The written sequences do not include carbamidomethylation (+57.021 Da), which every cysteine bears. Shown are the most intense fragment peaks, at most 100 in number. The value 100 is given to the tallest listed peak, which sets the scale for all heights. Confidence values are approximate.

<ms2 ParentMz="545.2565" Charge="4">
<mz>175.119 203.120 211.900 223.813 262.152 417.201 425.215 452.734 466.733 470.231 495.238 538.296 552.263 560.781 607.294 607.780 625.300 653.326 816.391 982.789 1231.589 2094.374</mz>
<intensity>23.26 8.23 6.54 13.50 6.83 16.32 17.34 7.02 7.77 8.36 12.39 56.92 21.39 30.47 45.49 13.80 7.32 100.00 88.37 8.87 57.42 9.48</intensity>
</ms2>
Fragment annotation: 175.119 = y1 +R, 262.152 = y2 +S, 425.215 = y3 +Y, 538.296 = y4 +L, 653.326 = y5 +D, 816.391 = y6 +Y, 470.231 = b4, 607.294 = b5 +H, 417.201 = b7^2+ +PE, 466.733 = b8^2+ +V, 495.238 = b9^2+ +G, 552.263 = b10^2+ +N, 1231.589 = b11 +Q, 607.780 = b11-NH3^2+
Ranked matches:
1. TRPDHPEVGNQMYDLYSR (confident, 99%)
Modifications: none
Chemical formula: C93H140N28O31S
Calculated mass: 2176.9960 Da
Precursor mass error: +0.4 ppm
Explained intensity: 84%
Backbone bonds with an ion: 13 of 17
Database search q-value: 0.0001
Source protein: A-type ATP synthase subunit B (atpB, A0A060HSU8)
Organism: Nitrososphaera viennensis

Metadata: The sample analysed here came from Nitrososphaera viennensis EN76. Biomass filtered, bead-beating lysis, TRIzol protein extraction, methanol/acetone wash, in-solution Lys-C/trypsin digestion, desalting; 0.5 µg peptides on EASY-Spray C18, label-free DDA HCD on Q Exactive Plus. Recorded for this sample: strain: EN76; material: cells; treatment: copper limitation (TETA chelator); time: 13 days; extract: TRIzol protein extract. Protein cleavage by trypsin. Run on Q Exactive Plus. Where isotope peaks gave a fragment's charge, it was converted to its singly charged m/z.